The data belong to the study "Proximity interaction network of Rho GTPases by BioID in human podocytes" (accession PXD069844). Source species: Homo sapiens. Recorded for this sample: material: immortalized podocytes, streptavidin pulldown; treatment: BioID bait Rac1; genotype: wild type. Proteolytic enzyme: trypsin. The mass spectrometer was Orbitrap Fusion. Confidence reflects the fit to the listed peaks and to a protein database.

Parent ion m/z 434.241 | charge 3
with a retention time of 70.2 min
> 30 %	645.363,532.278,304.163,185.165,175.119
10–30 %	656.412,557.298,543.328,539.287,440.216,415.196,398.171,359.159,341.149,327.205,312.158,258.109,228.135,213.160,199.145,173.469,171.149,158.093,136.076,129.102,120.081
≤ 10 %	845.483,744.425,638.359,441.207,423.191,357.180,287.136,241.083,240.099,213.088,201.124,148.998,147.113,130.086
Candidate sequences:
#1 VVQETVLVEER	99%
Mods: none
Intensity explained: 76%
Cleavages seen: 8 of 10
From protein: Band 4.1-like protein 3 (EPB41L3, Q9Y2J2)
Position in protein: 851-861
Organism: Homo sapiens
Measured neutral mass: 1299.701 Da
Assigned peaks: 158.093 -> y1-NH3, 171.149 -> a2, 175.119 -> y1, 185.165 -> int. VL-CO, 199.145 -> b2, 201.124 -> int. TV, 213.160 -> int. VL, 228.135 -> int. VQ, 240.099 -> int. QE-H2O, 258.109 -> int. QE, 287.136 -> y2-NH3, 304.163 -> y2, 327.205 -> b3, 341.149 -> int. QET-H2O, 357.180 -> int. VQE, 359.159 -> int. QET, 415.196 -> y3-H2O, 532.278 -> y4, 539.287 -> b5-H2O, 557.298 -> b5, 638.359 -> b6-H2O, 645.363 -> y5, 744.425 -> y6, 845.483 -> y7